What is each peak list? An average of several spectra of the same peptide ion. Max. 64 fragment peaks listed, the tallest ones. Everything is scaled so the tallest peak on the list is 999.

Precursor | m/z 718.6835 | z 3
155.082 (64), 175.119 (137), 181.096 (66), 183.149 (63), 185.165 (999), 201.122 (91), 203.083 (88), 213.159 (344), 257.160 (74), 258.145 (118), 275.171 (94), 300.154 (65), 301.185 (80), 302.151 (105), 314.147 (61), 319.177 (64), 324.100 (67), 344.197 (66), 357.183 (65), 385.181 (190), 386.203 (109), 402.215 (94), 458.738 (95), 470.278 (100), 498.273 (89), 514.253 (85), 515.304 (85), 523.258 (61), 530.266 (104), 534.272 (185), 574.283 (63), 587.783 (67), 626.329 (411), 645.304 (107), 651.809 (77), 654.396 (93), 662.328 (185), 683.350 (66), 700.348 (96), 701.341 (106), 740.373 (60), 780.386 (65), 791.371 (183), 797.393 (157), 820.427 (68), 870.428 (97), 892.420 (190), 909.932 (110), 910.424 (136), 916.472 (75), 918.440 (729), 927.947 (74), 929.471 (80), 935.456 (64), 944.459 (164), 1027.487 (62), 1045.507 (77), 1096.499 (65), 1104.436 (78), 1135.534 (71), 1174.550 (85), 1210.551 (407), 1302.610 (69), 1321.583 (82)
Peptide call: [Carboxymethyl]-VIPGFMIQGGGFTEQMQQK - strong, 90%
Molecular formula: C95H148N24O29S2 | Calculated monoisotopic mass: 2153.0285 Da | Bonds covered: 7 of 18 | Residues the ladder does not order: V1-Q8, G11-F12, M16-Q17, Q18-K19
Fragment matches: [(257.160, "y2-H2O"), (258.145, "y2-NH3"), (275.171, "y2"), (302.151, "PGF internal"), (386.203, "y3-NH3"), (534.272, "y4"), (645.304, "y5-NH3"), (662.328, "y5"), (791.371, "y6"), (892.420, "y7"), (1096.499, "y9"), (1210.551, "y11"), (1321.583, "y12-NH3")]

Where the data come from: Sample source (organism): Escherichia coli. The peptide ions were fragmented by HCD.